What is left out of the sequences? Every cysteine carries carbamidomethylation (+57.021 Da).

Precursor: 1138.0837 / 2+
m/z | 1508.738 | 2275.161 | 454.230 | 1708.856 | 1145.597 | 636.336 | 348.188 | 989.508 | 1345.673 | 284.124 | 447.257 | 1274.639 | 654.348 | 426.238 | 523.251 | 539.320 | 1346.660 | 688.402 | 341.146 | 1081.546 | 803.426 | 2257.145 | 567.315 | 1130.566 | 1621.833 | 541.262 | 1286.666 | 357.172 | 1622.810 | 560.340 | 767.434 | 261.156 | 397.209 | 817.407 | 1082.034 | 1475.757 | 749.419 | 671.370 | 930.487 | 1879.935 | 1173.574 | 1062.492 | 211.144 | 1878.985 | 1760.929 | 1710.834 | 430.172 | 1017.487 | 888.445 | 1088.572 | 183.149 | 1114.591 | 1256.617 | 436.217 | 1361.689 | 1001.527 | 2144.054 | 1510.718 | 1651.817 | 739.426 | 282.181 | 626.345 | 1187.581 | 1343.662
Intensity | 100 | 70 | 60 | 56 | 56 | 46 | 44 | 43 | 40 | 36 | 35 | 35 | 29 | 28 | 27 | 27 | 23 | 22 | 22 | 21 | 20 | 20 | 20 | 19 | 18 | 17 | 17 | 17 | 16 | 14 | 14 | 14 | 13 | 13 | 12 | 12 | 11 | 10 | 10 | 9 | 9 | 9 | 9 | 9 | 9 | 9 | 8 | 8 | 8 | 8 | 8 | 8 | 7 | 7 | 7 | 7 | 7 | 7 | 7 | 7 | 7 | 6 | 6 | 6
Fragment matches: 261.16 -> y2, 348.19 -> y3, 447.26 -> y4, 560.34 -> y5, 688.40 -> y6, 803.43 -> y7, 989.51 -> y8, 1088.57 -> y9, 1145.60 -> y10, 1274.64 -> y11, 1345.67 -> y12, 1508.74 -> y13, 1621.83 -> y14, 1708.86 -> y15, 1081.55 -> y20²⁺, 211.14 -> b2, 282.18 -> b3, 397.21 -> b4, 454.23 -> b5, 567.32 -> b6, 654.35 -> b7, 767.43 -> b8, 930.49 -> b9, 1001.53 -> b10, 1130.57 -> b11, 1286.67 -> b13, 671.37 -> y6-NH3, 1256.62 -> y11-H2O, 2144.05 -> y20-H2O, 436.22 -> b5-H2O, 636.34 -> b7-H2O, 749.42 -> b8-H2O, 183.15 -> a2, 426.24 -> a5, 539.32 -> a6, 2275.16 -> precursor, 284.12 -> int PAD, 341.15 -> int PADG, 430.17 -> int WDQ, 541.26 -> int PADGLS
Assignment: IPADGLSIYAEGVWDQIVSNK
ID confidence: high, 99%
Runners-up: none
Elemental formula: C103H159N25O33 | Intensity explained: 80% | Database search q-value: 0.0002

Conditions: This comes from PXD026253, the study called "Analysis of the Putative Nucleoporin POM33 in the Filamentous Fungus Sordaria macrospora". The sample was sourced from Sordaria macrospora. Experimental condition: material: mycelium; medium: biomalt maize medium (BMM), liquid; time: 3 days growth; extract: anti-TagRFP-T pulldown, in-gel tryptic digest. The sample was digested using trypsin. Tandem mass spectra were obtained on Q Exactive HF. The peak lists were processed by MaxQuant, which moves fragments of known charge to their 1+ m/z.